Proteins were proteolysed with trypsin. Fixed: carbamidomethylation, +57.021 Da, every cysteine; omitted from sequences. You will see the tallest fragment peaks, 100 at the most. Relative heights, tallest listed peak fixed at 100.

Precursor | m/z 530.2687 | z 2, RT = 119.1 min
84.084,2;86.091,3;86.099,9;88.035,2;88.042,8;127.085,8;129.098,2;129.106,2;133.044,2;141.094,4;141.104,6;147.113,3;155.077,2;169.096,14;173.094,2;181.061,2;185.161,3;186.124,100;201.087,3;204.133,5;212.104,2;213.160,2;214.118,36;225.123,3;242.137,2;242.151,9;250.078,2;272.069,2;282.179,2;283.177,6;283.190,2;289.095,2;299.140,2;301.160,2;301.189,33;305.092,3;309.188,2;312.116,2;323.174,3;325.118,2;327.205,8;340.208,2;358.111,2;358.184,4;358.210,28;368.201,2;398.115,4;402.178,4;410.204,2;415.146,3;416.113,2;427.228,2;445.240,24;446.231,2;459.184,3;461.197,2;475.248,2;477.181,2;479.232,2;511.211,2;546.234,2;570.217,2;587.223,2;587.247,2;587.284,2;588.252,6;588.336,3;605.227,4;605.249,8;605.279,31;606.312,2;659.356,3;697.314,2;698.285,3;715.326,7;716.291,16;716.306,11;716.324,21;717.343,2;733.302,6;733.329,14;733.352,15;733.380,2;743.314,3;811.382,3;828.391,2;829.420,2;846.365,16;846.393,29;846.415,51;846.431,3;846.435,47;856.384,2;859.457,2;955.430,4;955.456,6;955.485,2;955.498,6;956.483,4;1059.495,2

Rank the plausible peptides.
NVIQCSGPGK (99%)

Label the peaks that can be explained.
| m/z | ion |
|---|---|
| 147.113 | y1 |
| 204.133 | y2 |
| 301.189 | y3 |
| 358.210 | y4 |
| 445.240 | y5 |
| 605.279 | y6 |
| 733.329 | y7 |
| 846.415 | y8 |
| 214.118 | b2 |
| 327.205 | b3 |
| 856.384 | b8 |
| 283.177 | y3-H2O |
| 427.228 | y5-H2O |
| 587.247 | y6-H2O |
| 588.252 | y6-NH3 |
| 715.326 | y7-H2O |
| 716.306 | y7-NH3 |
| 828.391 | y8-H2O |
| 309.188 | b3-H2O |
| 186.124 | a2 |
| 185.161 | internal VI-CO |
| 212.104 | internal GPG |
| 213.160 | internal VI |
| 242.151 | internal IQ |
| 289.095 | internal QC |
| 299.140 | internal SGPG |
| 305.092 | internal CSG |
| 402.178 | internal IQC |
| 86.099 | imm L/I |
| 133.044 | imm C(cam) |